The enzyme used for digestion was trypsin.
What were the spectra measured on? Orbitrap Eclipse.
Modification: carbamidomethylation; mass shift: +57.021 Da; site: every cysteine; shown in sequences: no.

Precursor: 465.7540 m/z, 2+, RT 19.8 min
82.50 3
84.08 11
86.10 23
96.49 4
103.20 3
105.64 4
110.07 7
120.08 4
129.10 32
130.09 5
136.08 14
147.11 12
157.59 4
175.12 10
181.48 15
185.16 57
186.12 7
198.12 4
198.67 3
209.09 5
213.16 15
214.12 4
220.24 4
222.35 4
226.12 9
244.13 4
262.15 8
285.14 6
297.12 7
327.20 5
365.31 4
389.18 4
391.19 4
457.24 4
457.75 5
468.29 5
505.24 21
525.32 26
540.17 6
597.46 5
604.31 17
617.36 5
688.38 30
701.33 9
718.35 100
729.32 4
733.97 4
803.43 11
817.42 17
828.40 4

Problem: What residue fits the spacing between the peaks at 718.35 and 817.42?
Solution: Spacing 99.07 -> valine (V), residue mass 99.07.

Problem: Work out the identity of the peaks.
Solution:
m/z 86.10: imm L/I
m/z 175.12: y1
m/z 185.16: a2
m/z 186.12: internal VN-CO
m/z 213.16: b2
m/z 214.12: internal VN
m/z 262.15: y2
m/z 327.20: b3
m/z 391.19: y3
m/z 457.24: p-NH3^2
m/z 505.24: y4
m/z 604.31: y5
m/z 701.33: y6-NH3
m/z 718.35: y6
m/z 817.42: y7

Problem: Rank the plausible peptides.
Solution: LVNVNESR
Match probability: 99%